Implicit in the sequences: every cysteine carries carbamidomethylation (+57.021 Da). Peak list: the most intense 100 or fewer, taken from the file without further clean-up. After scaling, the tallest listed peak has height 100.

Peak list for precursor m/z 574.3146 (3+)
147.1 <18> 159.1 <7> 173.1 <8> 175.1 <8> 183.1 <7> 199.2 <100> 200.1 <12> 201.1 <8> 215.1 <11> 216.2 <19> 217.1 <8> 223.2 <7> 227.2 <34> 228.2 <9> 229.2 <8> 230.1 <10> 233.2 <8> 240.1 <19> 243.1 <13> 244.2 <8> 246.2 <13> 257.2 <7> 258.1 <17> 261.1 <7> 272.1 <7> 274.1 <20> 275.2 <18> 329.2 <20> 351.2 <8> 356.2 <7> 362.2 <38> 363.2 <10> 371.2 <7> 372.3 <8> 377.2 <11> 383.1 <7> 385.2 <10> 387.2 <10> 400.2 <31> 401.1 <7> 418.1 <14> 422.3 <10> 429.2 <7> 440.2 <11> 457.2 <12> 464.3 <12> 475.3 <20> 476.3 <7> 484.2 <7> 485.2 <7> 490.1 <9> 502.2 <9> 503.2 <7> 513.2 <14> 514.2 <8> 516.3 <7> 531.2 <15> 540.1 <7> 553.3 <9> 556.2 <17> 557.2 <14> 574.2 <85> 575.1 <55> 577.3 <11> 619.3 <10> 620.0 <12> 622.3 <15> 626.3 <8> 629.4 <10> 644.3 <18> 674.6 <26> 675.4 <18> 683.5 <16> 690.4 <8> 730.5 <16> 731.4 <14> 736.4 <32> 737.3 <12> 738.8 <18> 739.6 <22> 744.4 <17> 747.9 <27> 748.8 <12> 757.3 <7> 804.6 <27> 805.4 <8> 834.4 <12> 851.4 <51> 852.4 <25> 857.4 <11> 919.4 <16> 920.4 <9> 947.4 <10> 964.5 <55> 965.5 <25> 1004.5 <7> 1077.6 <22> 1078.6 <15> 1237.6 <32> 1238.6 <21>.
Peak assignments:
m/z 147.1: y1
m/z 275.2: y2
m/z 362.2: y3
m/z 475.3: y4
m/z 622.3: y5
m/z 736.4: y6
m/z 851.4: y7
m/z 964.5: y8
m/z 1077.6: y9
m/z 1237.6: y10
m/z 619.3: y10(2+)
m/z 683.5: y11(2+)
m/z 747.9: y12(2+)
m/z 804.6: y13(2+)
m/z 227.2: b2
m/z 356.2: b3
m/z 644.3: b5
m/z 757.3: b6
m/z 257.2: y2-H2O
m/z 258.1: y2-NH3
m/z 834.4: y7-NH3
m/z 947.4: y8-NH3
m/z 626.3: b5-H2O
m/z 199.2: a2
m/z 363.2: y3 M+1
m/z 476.3: y4 M+1
m/z 737.3: y6 M+1
m/z 852.4: y7 M+1
m/z 965.5: y8 M+1
m/z 1078.6: y9 M+1
m/z 1238.6: y10 M+1
Best hit: LLEQCLLDNFISKK 0.99
Elemental formula: C77H129N19O23S
Monoisotopic mass: 1719.9229 Da
Mass error: -0.6 ppm
Matched intensity: 44%
Residues the ladder does not order: none

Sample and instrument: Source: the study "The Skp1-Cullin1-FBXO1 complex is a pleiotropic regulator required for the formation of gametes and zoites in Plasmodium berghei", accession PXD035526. The sample analysed here came from Plasmodium berghei anka. Sample conditions: strain: ANKA; extract: anti-HA co-immunoprecipitation. The fragment scans are low resolution (about ±0.5 m/z).